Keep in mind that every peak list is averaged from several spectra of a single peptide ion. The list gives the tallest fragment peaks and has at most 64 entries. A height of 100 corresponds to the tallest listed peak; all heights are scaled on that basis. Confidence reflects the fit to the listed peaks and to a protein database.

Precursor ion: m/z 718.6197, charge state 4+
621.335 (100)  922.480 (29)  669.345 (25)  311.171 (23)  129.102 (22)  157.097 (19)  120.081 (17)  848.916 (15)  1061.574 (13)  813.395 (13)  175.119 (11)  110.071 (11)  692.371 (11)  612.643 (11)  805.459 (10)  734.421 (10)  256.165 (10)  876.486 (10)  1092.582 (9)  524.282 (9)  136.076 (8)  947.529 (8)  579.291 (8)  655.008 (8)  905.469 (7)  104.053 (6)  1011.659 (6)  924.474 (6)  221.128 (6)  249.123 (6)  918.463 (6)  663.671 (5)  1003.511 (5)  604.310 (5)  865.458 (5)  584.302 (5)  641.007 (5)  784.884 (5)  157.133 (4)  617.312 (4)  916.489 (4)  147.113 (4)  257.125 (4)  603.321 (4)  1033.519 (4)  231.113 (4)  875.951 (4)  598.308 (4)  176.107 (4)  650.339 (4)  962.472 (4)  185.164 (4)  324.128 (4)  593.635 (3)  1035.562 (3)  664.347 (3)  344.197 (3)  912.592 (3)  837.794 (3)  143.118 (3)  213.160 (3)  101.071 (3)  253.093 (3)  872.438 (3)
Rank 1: LVAD[+43.9898]HLIAANLAGHDSHGIGMIPSYVR (secure, 99%)
Modified residues: carboxylation on D4
Theoretical neutral mass: 2870.4497 Da
Explained intensity: 51%
Cleavages seen: 14 of 26
Order not fixed by the main ion series: L1-V2, A3-I7, N10-L11, H14-H17, S24-V26
Ions assigned:
621.335,y5
922.480,y8
311.171,y5^2+
848.916,y16^2+
813.395,y15^2+
175.119,y1
110.071,imm(H)
734.421,y6
256.165,int IAA
1092.582,y10
524.282,y4
136.076,imm(Y)
104.053,imm(M)
604.310,y5-NH3
865.458,y7
784.884,y14^2+
257.125,int AAN
603.321,y5-H2O
1033.519,y20^2+
962.472,y18^2+
185.164,a2
1035.562,y9
213.160,b2
253.093,int HD

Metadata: Sample organism: Escherichia coli. Fragmentation by HCD.